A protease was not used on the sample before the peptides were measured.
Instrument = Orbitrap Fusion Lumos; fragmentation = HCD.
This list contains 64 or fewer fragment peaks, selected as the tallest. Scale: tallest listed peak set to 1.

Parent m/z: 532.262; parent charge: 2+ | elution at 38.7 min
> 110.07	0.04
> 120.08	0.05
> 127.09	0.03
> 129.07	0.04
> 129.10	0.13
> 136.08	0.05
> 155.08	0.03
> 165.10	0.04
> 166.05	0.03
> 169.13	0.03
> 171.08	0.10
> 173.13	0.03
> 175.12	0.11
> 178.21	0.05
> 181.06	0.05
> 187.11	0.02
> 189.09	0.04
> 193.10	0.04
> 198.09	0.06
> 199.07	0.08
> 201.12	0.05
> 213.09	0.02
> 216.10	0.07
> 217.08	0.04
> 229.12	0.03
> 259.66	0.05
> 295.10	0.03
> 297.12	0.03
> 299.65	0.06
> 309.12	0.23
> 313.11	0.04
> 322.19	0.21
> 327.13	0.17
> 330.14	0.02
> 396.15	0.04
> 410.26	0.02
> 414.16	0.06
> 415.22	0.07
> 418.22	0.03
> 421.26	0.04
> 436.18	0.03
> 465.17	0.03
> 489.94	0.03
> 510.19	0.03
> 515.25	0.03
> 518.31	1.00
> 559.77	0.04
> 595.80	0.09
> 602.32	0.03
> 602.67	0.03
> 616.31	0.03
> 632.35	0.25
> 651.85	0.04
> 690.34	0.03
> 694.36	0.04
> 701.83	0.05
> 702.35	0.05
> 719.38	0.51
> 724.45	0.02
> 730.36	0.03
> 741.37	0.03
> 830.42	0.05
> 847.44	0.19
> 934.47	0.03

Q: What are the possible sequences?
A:
* ESQSNPVFR, high, 99%

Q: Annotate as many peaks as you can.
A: {"120.08": "immonium F", "175.12": "y1", "189.09": "a2", "198.09": "int. SQ-18", "199.07": "b2-18", "216.10": "int. SQ", "217.08": "b2", "259.66": "y4^2+", "322.19": "y2", "327.13": "b3-18", "414.16": "b4-18", "415.22": "y7-18^2+", "421.26": "y3", "518.31": "y4", "632.35": "y5", "719.38": "y6", "830.42": "y7-17", "847.44": "y7", "934.47": "y8"}

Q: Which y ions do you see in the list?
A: y1, y2, y3, y4, y5, y6, y7 and y8.

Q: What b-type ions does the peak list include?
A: b2.

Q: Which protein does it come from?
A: Chloride channel CLIC-like protein 1 (CLCC1, Q96S66), residues 90 to 98.

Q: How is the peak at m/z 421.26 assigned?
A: At m/z 421.26: y3, corresponding to the last 3 residues (VFR), charge 1+.